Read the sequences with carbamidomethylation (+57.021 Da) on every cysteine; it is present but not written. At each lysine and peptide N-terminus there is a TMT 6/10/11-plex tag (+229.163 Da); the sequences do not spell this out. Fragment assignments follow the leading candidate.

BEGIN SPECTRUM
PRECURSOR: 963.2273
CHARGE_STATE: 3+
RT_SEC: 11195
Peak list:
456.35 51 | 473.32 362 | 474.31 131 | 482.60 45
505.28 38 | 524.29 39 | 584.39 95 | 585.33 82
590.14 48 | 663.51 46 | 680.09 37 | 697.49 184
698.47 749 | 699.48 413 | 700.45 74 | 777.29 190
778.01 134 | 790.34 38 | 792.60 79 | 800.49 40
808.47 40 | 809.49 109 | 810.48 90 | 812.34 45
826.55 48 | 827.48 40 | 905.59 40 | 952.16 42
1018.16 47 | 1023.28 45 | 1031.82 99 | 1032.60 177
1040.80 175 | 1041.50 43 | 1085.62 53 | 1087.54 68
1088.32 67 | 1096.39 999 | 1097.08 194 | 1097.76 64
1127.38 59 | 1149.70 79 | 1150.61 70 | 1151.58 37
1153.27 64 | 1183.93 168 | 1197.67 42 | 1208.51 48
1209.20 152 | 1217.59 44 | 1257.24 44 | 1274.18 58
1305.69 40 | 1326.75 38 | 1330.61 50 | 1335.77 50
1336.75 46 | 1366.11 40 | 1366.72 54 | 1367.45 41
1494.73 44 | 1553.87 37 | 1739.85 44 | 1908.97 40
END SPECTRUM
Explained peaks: 473.32 is y2 +PK, 698.47 is y4 +PQ, 826.55 is y5 +Q, 1149.70 is y8 +SVH, 1335.77 is y10 +SV, 1096.39 is y18(2+), 584.39 is b3 +LLQ, 697.49 is b4 +L, 777.29 is b12(2+), 1031.82 is b17(2+), 808.47 is y5-H2O, 809.49 is y5-NH3, 474.31 is y2+i, 699.48 is y4+i, 1150.61 is y8+i, 1336.75 is y10+i
Sequence: LLQLPSTTIENISVSVHQPQPK [90%]
Chemical formula: C124[13C]8H221N31[15N]2O38; Calculated monoisotopic mass: 2886.6584 Da; Matched intensity: 54%; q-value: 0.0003; Order not fixed by the main ion series: L1-Q3, P5-I12, S13-V14, S15-H17, P19-Q20, P21-K22

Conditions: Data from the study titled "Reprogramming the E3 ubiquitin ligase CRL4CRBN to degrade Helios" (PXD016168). This sample is of Homo sapiens origin. Peptides were generated by digestion with trypsin. These are CID spectra acquired on Orbitrap Fusion Lumos. Fragment m/z values are accurate only to about 0.5.